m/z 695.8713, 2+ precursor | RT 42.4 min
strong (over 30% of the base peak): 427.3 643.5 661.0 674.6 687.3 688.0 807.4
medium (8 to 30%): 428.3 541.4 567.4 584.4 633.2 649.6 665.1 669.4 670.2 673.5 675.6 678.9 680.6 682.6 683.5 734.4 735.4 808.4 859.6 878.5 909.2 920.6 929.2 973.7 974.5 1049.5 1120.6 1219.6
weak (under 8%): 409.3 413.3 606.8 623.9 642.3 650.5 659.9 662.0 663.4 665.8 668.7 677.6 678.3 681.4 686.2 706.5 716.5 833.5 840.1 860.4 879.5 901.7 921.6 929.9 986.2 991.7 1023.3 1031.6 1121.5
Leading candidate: [Carbamyl]-KVAEIPFNSTNK, strong
Elemental formula: C61H99N17O20
Cleavages seen: 6 of 11
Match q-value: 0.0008
Matched peaks: y7 (807.4), y8 (920.6), y9 (1049.5), y10 (1120.6), y11 (1219.6), b5 (584.4), b6 (681.4), y9-H2O (1031.6), b5-NH3 (567.4), b6-H2O (663.4), precursor-H2O++ (687.3), y7 M+1 (808.4), y8 M+1 (921.6), y10 M+1 (1121.5)

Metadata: Taxonomy: Mus musculus. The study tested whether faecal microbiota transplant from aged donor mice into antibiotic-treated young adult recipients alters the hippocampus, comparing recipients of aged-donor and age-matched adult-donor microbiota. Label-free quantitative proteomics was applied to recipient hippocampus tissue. The peptides come from proteins digested with trypsin. Precursors were fragmented using CID; instrument: Orbitrap Fusion ETD. Fragment tolerance: 0.5 m/z.